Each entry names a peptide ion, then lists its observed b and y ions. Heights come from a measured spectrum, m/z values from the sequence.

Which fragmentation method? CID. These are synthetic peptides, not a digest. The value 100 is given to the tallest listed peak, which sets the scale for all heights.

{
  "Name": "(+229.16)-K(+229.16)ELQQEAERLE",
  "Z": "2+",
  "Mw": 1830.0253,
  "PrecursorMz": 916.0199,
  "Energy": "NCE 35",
  "peakList": [[417.246, 14, "y3"], [543.340, 7, "b5^2"], [546.288, 2, "y4"], [558.288, 1, "y9^2"], [587.428, 20, "b1"], [607.861, 20, "b6^2"], [617.325, 26, "y5"], [643.379, 18, "b7^2"], [707.901, 29, "b8^2"], [716.471, 29, "b2"], [746.368, 6, "y6"], [785.951, 100, "b9^2"], [829.555, 19, "b3"], [842.493, 38, "b10^2"], [874.427, 7, "y7"], [957.613, 14, "b4"], [1002.485, 5, "y8"], [1085.672, 12, "b5"], [1115.569, 29, "y9"], [1214.714, 33, "b6"], [1244.612, 20, "y10"], [1285.752, 8, "b7"], [1414.794, 21, "b8"]]
}

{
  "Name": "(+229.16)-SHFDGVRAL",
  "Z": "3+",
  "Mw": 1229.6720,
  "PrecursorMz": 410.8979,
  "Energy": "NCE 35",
  "peakList": [[132.102, 1, "y1"], [203.139, 1, "y2"], [227.634, 15, "b2^2"], [229.658, 2, "y4^2"], [301.168, 15, "b3^2"], [315.682, 1, "y6^2"], [317.202, 5, "b1"], [358.682, 61, "b4^2"], [359.240, 30, "y3"], [387.193, 12, "b5^2"], [389.216, 24, "y7^2"], [436.727, 10, "b6^2"], [454.261, 100, "b2"], [457.746, 1, "y8^2"], [458.309, 7, "y4"], [514.777, 3, "b7^2"], [515.330, 76, "y5"], [550.296, 4, "b8^2"], [630.357, 61, "y6"], [777.425, 9, "y7"]]
}

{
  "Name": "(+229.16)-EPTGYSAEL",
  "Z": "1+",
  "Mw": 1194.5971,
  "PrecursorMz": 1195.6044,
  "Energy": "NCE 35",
  "peakList": [[359.213, 10, "b1"], [419.214, 2, "y4"], [456.266, 2, "b2"], [557.313, 8, "b3"], [614.335, 12, "b4"], [639.298, 1, "y6"], [777.398, 43, "b5"], [837.399, 61, "y8"], [864.430, 30, "b6"], [935.467, 38, "b7"], [1064.510, 100, "b8"]]
}

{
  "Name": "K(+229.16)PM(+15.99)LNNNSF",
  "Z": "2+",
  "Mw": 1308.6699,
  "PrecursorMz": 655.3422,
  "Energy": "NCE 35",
  "peakList": [[253.118, 3, "y2"], [367.161, 3, "y3"], [415.244, 5, "b5^2"], [455.318, 59, "b2"], [472.265, 22, "b6^2"], [481.204, 8, "y4"], [529.287, 32, "b7^2"], [572.803, 100, "b8^2"], [595.247, 11, "y5"], [602.353, 16, "b3"], [708.331, 8, "y6"], [715.437, 24, "b4"], [829.480, 22, "b5"], [855.367, 14, "y7"], [943.523, 14, "b6"], [952.419, 5, "y8"], [1057.566, 3, "b7"]]
}

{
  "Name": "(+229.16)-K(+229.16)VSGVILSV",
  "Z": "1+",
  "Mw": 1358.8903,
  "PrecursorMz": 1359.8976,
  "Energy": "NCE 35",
  "peakList": [[587.428, 34, "b1"], [686.497, 22, "b2"], [773.529, 12, "b3"], [830.550, 27, "b4"], [929.618, 84, "b5"], [1042.703, 98, "b6"], [1155.786, 100, "b7"], [1242.819, 49, "b8"]]
}

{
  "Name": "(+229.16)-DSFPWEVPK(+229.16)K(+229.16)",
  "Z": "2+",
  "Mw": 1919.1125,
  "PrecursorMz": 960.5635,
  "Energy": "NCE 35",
  "peakList": [[345.197, 10, "b1"], [376.276, 9, "y1"], [432.229, 15, "b2"], [529.852, 3, "y5^2"], [579.298, 29, "b3"], [671.418, 31, "y7^2"], [676.350, 6, "b4"], [733.534, 4, "y2"], [744.953, 6, "y8^2"], [772.929, 3, "b9^2"], [788.469, 42, "y9^2"], [830.586, 100, "y3"], [862.430, 9, "b5"], [929.655, 36, "y4"], [991.472, 35, "b6"], [1058.697, 9, "y5"], [1090.541, 37, "b7"], [1187.593, 1, "b8"], [1244.777, 5, "y6"], [1341.829, 37, "y7"], [1488.898, 4, "y8"], [1544.851, 2, "b9"], [1575.930, 5, "y9"]]
}

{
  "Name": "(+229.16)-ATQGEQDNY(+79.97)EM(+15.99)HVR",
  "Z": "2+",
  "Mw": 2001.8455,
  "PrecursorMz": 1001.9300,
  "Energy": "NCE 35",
  "peakList": [[301.207, 4, "b1"], [402.255, 6, "b2"], [411.246, 6, "y3"], [530.314, 13, "b3"], [558.282, 8, "y4"], [587.335, 6, "b4"], [687.324, 4, "y5"], [716.378, 31, "b5"], [801.306, 1, "y12^2"], [844.436, 15, "b6"], [851.830, 6, "y13^2"], [865.340, 4, "b12^2"], [914.874, 9, "b13^2"], [930.354, 59, "y6"], [959.463, 100, "b7"], [1044.397, 56, "y7"], [1073.506, 8, "b8"], [1159.424, 9, "y8"], [1287.482, 2, "y9"], [1316.536, 5, "b9"], [1416.525, 2, "y10"], [1445.578, 14, "b10"], [1473.546, 11, "y11"], [1592.614, 2, "b11"], [1702.653, 6, "y13"], [1729.673, 3, "b12"], [1828.741, 9, "b13"]]
}

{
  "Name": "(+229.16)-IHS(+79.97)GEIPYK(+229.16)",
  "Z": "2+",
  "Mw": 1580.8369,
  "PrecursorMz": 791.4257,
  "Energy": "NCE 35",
  "peakList": [[343.254, 16, "b1"], [376.276, 16, "y1"], [480.313, 15, "b2"], [522.260, 2, "b7^2"], [539.339, 3, "y2"], [603.792, 4, "b8^2"], [620.302, 4, "y8^2"], [636.392, 100, "y3"], [704.333, 4, "b4"], [749.476, 35, "y4"], [833.376, 19, "b5"], [878.518, 3, "y5"], [935.540, 49, "y6"], [946.460, 56, "b6"], [1102.538, 6, "y7"], [1206.576, 5, "b8"], [1239.597, 8, "y8"]]
}

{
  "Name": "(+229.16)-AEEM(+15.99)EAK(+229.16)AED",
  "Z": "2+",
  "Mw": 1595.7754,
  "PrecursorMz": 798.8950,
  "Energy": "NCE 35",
  "peakList": [[301.207, 7, "b1"], [430.250, 15, "b2"], [559.292, 22, "b3"], [584.274, 2, "y8^2"], [632.336, 31, "b7^2"], [648.795, 1, "y9^2"], [667.855, 29, "b8^2"], [691.382, 14, "y4"], [706.328, 5, "b4"], [732.376, 100, "b9^2"], [762.419, 32, "y5"], [835.370, 17, "b5"], [891.462, 10, "y6"], [906.408, 5, "b6"], [1038.497, 8, "y7"], [1167.540, 8, "y8"], [1296.583, 6, "y9"]]
}

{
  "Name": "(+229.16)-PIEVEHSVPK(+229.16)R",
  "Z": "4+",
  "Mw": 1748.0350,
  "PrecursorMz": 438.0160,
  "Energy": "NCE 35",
  "peakList": [[175.119, 6, "y1"], [266.692, 1, "y2^2"], [315.218, 7, "y3^2"], [318.201, 47, "y6^3"], [327.223, 1, "b1"], [361.215, 4, "y7^3"], [364.753, 23, "y4^2"], [394.238, 36, "y8^3"], [408.269, 48, "y5^2"], [440.307, 3, "b2"], [467.763, 18, "b6^2"], [476.798, 100, "y6^2"], [511.279, 5, "b7^2"], [525.648, 17, "b10^3"], [532.377, 36, "y2"], [541.319, 55, "y7^2"], [560.814, 1, "b8^2"], [569.350, 53, "b3"], [590.854, 29, "y8^2"], [629.430, 1, "y3"], [655.375, 7, "y9^2"], [668.418, 20, "b4"], [711.917, 2, "y10^2"], [797.461, 16, "b5"]]
}